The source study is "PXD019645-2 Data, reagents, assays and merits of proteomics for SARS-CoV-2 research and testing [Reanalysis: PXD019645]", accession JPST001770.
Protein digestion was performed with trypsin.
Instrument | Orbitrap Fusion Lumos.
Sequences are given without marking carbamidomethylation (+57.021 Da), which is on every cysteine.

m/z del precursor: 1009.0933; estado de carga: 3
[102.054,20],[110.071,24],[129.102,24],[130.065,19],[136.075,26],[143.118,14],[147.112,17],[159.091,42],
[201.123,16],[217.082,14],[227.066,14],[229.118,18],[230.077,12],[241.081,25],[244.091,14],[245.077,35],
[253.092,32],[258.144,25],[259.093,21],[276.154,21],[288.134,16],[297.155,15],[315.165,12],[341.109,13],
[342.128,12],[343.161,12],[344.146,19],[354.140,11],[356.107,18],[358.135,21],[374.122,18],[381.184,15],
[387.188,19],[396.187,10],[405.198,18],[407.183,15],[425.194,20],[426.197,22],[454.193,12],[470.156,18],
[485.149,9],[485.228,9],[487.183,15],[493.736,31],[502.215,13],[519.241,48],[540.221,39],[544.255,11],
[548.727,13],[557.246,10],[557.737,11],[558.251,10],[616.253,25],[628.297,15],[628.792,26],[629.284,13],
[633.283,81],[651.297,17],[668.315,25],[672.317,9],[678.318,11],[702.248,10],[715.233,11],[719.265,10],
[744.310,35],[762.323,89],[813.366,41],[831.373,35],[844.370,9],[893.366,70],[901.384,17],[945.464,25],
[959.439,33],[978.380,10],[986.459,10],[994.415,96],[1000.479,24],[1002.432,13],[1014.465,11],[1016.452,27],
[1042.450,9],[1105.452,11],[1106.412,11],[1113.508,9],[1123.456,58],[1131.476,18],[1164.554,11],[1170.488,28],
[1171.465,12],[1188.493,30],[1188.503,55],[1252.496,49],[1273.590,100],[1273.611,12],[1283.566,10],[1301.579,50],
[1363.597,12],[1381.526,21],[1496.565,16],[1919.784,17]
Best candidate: WTHDKYQGDGIVEDEEETMENNEEK
Confidence in the match: 90%
Also possible: TWHDKYQGDGIVEDEEETMENNEEK (5%)
Modifications: none
Precursor error: +0.5 ppm
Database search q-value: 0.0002
Observed mass: 3024.258 Da
Explained peaks for the first candidate: 102.054 (imm E), 110.071 (imm H), 129.102 (y1-H2O), 136.075 (imm Y), 147.112 (y1), 159.091 (imm W), 201.123 (int(VE-CO)), 217.082 (int(ED-CO)), 227.066 (int(ED-H2O)), 229.118 (int(VE)), 230.077 (int(GDG)), 241.081 (int(EE-H2O)), 244.091 (int(EN)), 245.077 (int(ED)), 253.092 (int(HD)), 258.144 (y2-H2O), 259.093 (int(EE)), 276.154 (y2), 288.134 (b2), 343.161 (int(GDGI)), 344.146 (int(VED)), 354.140 (int(THD)), 358.135 (int(ENN)), 381.184 (int(HDK)), 387.188 (y3-H2O), 405.198 (y3), 407.183 (b3-H2O), 425.194 (b3), 502.215 (y4-NH3), 519.241 (y4), 540.221 (b4), 557.246 (b9-H2O²⁺), 557.737 (b9-NH3²⁺), 616.253 (y5-NH3), 633.283 (y5), 651.297 (b11²⁺), 668.315 (b5), 744.310 (y6-H2O), 762.323 (y6), 813.366 (b6-H2O), 831.373 (b6), 893.366 (y7), 959.439 (b7), 994.415 (y8), 1016.452 (b8), 1105.452 (y9-H2O), 1106.412 (y9-NH3), 1123.456 (y9), 1131.476 (b9), 1170.488 (b10-H2O), 1171.465 (b10-NH3), 1188.493 (b20-NH3²⁺), 1188.503 (b10), 1252.496 (y10), 1273.590 (a11), 1283.566 (b11-H2O), 1301.579 (b11), 1381.526 (y11), 1496.565 (y12)